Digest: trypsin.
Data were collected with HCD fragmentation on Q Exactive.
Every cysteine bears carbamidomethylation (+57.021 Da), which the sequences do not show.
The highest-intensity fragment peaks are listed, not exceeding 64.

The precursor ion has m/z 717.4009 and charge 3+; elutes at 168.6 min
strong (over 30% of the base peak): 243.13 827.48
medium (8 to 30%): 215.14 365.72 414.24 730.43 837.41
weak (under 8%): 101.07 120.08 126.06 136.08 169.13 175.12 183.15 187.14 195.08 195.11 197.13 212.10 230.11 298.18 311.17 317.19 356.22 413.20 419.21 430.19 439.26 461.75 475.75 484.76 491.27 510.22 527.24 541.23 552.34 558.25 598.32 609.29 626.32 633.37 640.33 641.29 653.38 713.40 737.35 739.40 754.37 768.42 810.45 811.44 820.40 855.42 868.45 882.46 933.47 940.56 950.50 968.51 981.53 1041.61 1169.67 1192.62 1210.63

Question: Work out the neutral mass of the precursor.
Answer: 2149.181 Da [(m/z − 1.00728) × 3].

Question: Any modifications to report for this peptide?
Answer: No modifications to list.

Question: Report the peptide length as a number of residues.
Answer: Length: 19 residues.

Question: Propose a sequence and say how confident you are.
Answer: IELPVTDNVQTIPPPYVVR (almost certain)

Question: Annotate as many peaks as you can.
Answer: immonium Q 101.07 | immonium Y 136.08 | PV-CO internal 169.13 | y1 175.12 | PP internal 195.11 | PV internal 197.13 | QT-H2O internal 212.10 | a2 215.14 | QT internal 230.11 | b2 243.13 | PVT internal 298.18 | y5 2+ 317.19 | b3 356.22 | y6 2+ 365.72 | PVTD internal 413.20 | y7 2+ 414.24 | VTDN internal 430.19 | ELPV internal 439.26 | PVTDN internal 527.24 | b5 552.34 | PVTDNV internal 626.32 | y5 633.37 | y6-NH3 713.40 | y6 730.43 | b7 768.42 | y7-NH3 810.45 | y7 827.48 | b8 882.46 | y8 940.56 | b9 981.53 | y9 1041.61 | y10 1169.67 | b11-H2O 1192.62 | b11 1210.63

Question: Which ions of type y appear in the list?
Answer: y1, y5, y6, y7, y8, y9 and y10.

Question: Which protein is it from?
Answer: BRISC and BRCA1 A complex member 1 (BABAM1, A0A8V1AH74, Gallus gallus), residues 268 to 286.